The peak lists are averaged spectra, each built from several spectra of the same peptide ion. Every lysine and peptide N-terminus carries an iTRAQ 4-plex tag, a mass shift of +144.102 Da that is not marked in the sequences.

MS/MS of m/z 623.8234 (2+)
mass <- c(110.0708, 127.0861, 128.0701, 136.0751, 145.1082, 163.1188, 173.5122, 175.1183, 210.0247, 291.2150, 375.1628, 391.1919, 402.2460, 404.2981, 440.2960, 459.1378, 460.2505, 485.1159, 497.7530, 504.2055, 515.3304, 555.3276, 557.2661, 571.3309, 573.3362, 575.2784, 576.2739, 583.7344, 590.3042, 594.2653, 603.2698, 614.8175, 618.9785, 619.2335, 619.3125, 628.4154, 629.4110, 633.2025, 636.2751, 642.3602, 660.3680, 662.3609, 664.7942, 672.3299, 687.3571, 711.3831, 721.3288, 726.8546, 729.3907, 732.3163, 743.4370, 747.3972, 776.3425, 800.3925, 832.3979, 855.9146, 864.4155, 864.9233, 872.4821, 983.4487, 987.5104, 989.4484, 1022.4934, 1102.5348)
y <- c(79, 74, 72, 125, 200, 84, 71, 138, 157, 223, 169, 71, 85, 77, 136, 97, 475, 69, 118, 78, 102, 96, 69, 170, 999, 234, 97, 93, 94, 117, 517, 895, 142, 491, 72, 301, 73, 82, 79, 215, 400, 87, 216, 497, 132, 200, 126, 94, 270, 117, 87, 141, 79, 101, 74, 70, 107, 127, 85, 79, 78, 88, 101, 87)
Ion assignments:
| m/z | ion |
|---|---|
| 614.8175 | parent-H2O^2+ |
| 619.2335 | b4 |
| 628.4154 | y5 |
| 145.1082 | whole tag |
| 375.1628 | b2 |
| 175.1183 | y1 |
| 732.3163 | b5 |
| 515.3304 | y4 |
| 743.4370 | y6 |
| 872.4821 | y7 |
| 402.2460 | y3 |
| 504.2055 | b3 |
| 987.5104 | y8 |
| 629.4110 | y5 isotope |
Leading candidate: DDEDIILNR (high, 99%)
Mods: only the fixed ones | Calculated monoisotopic mass: 1245.6323 Da | Matched intensity: 26% | Cleavages seen: 7 of 8 | Order not fixed by the main ion series: L7-N8

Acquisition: Organism: Plasmodium falciparum. Fragmentation was carried out by HCD.